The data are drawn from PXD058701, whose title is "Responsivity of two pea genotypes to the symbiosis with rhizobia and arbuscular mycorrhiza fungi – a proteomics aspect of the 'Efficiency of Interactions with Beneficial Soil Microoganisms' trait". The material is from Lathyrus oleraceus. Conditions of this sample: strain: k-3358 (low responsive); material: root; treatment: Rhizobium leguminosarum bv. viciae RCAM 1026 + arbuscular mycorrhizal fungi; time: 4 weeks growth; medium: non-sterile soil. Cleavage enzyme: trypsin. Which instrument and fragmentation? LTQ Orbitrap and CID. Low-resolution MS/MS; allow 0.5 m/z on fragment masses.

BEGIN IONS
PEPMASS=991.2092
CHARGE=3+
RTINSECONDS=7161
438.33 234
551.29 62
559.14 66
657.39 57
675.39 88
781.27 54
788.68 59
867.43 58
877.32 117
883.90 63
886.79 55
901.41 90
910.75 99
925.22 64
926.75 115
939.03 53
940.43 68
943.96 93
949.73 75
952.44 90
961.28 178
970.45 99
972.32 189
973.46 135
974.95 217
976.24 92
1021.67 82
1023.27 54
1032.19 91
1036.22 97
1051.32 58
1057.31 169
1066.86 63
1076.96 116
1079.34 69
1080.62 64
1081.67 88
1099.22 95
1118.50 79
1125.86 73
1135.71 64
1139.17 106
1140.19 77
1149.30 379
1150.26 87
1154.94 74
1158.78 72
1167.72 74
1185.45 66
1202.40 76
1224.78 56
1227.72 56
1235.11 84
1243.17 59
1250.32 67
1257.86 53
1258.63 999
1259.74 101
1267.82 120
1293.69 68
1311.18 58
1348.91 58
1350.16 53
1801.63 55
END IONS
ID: ELLFTAPGVLQYLSGVILFEETLYQK
P(correct): 0.90
Mods: none
Formula: C142H219N29O40
Calculated mass: 2970.5994 Da
Bond coverage: 7 of 25
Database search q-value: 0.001
Organism: Pisum sativum
Residues whose order the peaks leave open: E1-F4, T5-A6, P7-I17, F19-E20, E21-T22, Y24-K26
Fragment assignments: 438.33 is y3 +YQK, 551.29 is y4 +L, 781.27 is y6 +ET, 1057.31 is y8 +FE, 1149.30 is y20(2+), 1235.11 is y22(2+) +TA, 675.39 is b6, 901.41 is b17(2+), 1267.82 is b23(2+), 657.39 is b6-H2O, 1202.40 is b22-H2O(2+), 1258.63 is b23-H2O(2+)